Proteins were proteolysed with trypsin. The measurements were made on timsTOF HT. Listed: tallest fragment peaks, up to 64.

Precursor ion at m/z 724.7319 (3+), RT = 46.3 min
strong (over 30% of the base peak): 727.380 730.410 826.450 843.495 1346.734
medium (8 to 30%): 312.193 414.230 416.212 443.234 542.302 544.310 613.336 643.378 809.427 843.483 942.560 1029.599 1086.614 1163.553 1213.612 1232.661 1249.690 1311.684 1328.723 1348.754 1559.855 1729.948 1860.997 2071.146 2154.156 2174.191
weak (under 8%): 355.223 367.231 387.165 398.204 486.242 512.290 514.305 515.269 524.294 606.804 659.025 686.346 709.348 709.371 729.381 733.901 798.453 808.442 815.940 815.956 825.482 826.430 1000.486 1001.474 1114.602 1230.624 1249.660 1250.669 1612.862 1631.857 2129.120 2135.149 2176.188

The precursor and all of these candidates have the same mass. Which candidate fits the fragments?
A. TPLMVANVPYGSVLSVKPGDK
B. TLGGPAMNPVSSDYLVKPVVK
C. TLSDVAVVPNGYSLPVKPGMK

A fits best. b and y ion matches: 22 for A, 1 for B and 2 for C.

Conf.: 99%
Annotation:
* 1346.734 = y(13)
* 826.450 = b(8)
* 843.495 = y(8)
* 730.410 = y(7)
* 727.380 = b(7)
* 416.212 = y(4)
* 443.234 = b(4)
* 1086.614 = y(11)
* 1729.948 = y(17)
* 542.302 = b(5)
* 544.310 = y(5)
* 1860.997 = y(18)
* 613.336 = b(6)
* 1559.855 = y(15)
* 942.560 = y(9)
* 1311.684 = b(13)-H2O
* 312.193 = b(3)
* 1213.612 = b(12)-NH3
* 1328.723 = y(13)-H2O
* 809.427 = b(8)-NH3
* 643.378 = y(6)
* 1249.690 = y(12)
* 2071.146 = y(20)
* 1029.599 = y(10)
* 1232.661 = y(12)-NH3
* 815.940 = y(16)(2+)
* 398.204 = y(4)-H2O
* 512.290 = int(PLMVA)
* 798.453 = a(8)
* 808.442 = b(8)-H2O
* 524.294 = b(5)-H2O
* 825.482 = y(8)-H2O
* 1230.624 = b(12)
* 709.371 = b(7)-H2O
* 1612.862 = y(16)-H2O
* 514.305 = a(5)